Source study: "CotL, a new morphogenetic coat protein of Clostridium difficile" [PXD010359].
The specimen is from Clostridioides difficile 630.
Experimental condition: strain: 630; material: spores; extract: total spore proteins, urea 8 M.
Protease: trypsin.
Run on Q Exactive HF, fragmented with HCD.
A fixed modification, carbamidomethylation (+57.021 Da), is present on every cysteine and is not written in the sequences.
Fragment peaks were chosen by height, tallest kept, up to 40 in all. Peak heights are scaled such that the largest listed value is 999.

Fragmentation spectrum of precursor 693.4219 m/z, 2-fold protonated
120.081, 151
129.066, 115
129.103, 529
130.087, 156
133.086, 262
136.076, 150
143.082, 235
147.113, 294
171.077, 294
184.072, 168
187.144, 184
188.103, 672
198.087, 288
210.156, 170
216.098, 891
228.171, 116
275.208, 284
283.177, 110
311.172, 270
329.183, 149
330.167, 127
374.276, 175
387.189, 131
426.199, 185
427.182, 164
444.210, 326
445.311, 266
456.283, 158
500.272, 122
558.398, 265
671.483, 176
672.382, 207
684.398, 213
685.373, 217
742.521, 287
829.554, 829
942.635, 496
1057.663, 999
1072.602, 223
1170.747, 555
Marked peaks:
y1-H2O+: 129.103
y1-NH3+: 130.087
y1+: 147.113
a2+: 188.103
b2-H2O+: 198.087
b2+: 216.098
int. VK: 228.171
y2+: 275.208
b3-H2O+: 311.172
b3+: 329.183
int. TLD: 330.167
y3+: 374.276
int. DLSA: 387.189
b4-H2O+: 426.199
b4-NH3+: 427.182
b4+: 444.210
y4+: 445.311
y5+: 558.398
y6+: 671.483
y7+: 742.521
y8+: 829.554
y9+: 942.635
y10+: 1057.663
y11+: 1170.747
Match: NTLDLSAILAVKK (confident, 99%)
Molecular formula: C62H112N16O19; Precursor error: +0.2 ppm; Species: Clostridioides difficile; Residues the ladder does not order: N1-T2